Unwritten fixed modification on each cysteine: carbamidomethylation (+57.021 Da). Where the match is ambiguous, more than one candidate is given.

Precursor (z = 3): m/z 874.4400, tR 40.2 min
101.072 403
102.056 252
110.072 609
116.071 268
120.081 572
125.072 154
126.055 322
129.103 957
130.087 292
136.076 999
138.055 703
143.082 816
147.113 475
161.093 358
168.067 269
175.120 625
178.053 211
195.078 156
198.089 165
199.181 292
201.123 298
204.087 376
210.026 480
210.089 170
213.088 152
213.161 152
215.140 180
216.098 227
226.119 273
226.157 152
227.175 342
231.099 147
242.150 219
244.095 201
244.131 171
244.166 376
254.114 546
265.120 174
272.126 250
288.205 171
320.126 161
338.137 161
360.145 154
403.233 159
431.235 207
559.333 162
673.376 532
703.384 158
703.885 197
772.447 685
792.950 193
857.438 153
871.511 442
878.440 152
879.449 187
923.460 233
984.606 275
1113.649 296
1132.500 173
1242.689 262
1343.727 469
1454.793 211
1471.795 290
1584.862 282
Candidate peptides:
- [Acetyl]-TQGGSQSSYVLQTEELVVNKQQR, probability 99%
Share of listed intensity explained: 40%; Precursor neutral mass: 2620.298 Da
Marked peaks: 175.120 = y1; 431.235 = y3; 559.333 = y4; 673.376 = y5; 772.447 = y6; 871.511 = y7; 984.606 = y8; 1113.649 = y9; 1242.689 = y10; 1343.727 = y11; 1471.795 = y12; 1584.862 = y13; 792.950 = y13(2+); 272.126 = b2; 1454.793 = y12-NH3; 254.114 = b2-H2O; 116.071 = a1; 244.131 = a2; 320.126 = internal SSY-H2O; 338.137 = internal SSY; 101.072 = imm(Q); 102.056 = imm(E); 136.076 = imm(Y)

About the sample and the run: Organism of origin: Homo sapiens. Sample details: material: ejaculated spermatozoa. The digest was prepared with trypsin. The spectra were recorded with HCD fragmentation.